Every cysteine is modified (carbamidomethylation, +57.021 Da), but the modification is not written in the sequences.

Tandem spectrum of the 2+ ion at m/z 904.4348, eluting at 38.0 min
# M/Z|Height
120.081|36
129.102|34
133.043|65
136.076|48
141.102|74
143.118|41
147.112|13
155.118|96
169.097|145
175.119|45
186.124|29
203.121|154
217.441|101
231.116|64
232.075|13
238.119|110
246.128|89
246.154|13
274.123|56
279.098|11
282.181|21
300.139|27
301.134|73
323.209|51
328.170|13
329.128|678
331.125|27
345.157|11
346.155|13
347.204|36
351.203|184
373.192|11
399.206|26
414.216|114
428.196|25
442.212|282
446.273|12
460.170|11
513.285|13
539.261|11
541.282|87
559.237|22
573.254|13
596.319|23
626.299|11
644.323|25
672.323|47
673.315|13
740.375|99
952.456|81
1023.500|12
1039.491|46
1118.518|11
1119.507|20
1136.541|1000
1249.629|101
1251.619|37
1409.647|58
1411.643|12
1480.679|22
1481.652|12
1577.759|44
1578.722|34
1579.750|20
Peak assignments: {"imm(C(cam))": 133.043, "imm(Y)": 136.076, "internal-PA-CO": 141.102, "internal-PA": 169.097, "y1": 175.119, "a2": 203.121, "b2": 231.116, "internal-AC": 232.075, "internal-CL-CO": 246.128, "y2": 246.154, "internal-CL": 274.123, "internal-DY": 279.098, "internal-MPA": 300.139, "b3": 328.170, "internal-PAC": 329.128, "internal-ACL": 345.157, "y3": 347.204, "b4": 399.206, "internal-PACL": 442.212, "y4": 446.273, "internal-MPAC": 460.170, "internal-PACLP": 539.261, "b5": 559.237, "internal-PACLPS": 626.299, "a6": 644.323, "b6": 672.323, "y6": 740.375, "y8": 952.456, "y9": 1039.491, "y10-H2O": 1118.518, "y10-NH3": 1119.507, "y10": 1136.541, "y11": 1249.629, "y12": 1409.647, "y13": 1480.679, "y14": 1577.759}
Candidates, best first:
1) VMPACLPSPDYMVTAR (99%)
Chemical formula: C78H126N20O23S3
Explained intensity: 73%
Bonds covered: 12 of 15
Protein match: Apolipoprotein(a) (LPA, P08519)
Protein positions: 1920-1935
Taxon: Homo sapiens

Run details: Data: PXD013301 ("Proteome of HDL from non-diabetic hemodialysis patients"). The sample comes from Homo sapiens. Recorded for this sample: material: HDL from plasma; clinical group: hemodialysis, non-diabetic. The protease here was trypsin. The mass spectrometer was Q Exactive.